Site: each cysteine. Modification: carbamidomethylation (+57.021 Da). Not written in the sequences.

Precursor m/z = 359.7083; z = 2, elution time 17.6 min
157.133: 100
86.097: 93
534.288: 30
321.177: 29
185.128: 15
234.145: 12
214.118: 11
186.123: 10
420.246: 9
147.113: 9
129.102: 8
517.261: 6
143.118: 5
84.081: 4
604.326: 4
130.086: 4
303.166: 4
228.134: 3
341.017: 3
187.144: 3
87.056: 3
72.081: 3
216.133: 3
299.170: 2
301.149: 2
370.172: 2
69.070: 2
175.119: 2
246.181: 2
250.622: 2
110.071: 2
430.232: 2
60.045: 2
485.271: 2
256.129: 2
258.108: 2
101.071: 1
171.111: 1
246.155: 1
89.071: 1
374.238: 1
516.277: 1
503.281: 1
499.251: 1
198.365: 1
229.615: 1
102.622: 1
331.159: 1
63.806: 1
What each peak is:
- y1, 147.11
- y2, 234.15
- y3, 321.18
- y4, 420.25
- y5, 534.29
- b2, 185.13
- b3, 299.17
- b5, 485.27
- y1-H2O, 129.10
- y1-NH3, 130.09
- y2-H2O, 216.13
- y3-H2O, 303.17
- y5-H2O, 516.28
- y5-NH3, 517.26
- a2, 157.13
- int NV-CO, 186.12
- int NV, 214.12
- int IN, 228.13
- int NVS, 301.15
- imm(S), 60.05
- imm(V), 72.08
- imm(K-NH3), 84.08
- imm(L/I), 86.10
- imm(N), 87.06
Sequences that fit:
1) AINVSSK (confidence 99%)
Share of listed intensity explained: 88%; Cleavages seen: 5 of 6; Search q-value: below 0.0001; Protein's organism: Bacillus atrophaeus; Observed mass: 717.402 Da; Order taken from the database: A1-I2

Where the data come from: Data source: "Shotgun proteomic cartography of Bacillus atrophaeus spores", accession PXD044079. The sample was taken from Bacillus atrophaeus ATCC 9372. Shotgun proteomics was used to catalogue the proteome of Bacillus atrophaeus spores, a biological indicator used to test decontamination procedures. Four spore protein samples were analysed. The sample: strain: ATCC 9372; material: spores; extract: SDS-PAGE single band, trypsin digest. The proteins were cleaved with trypsin. Mass spectrometer used: Q Exactive HF.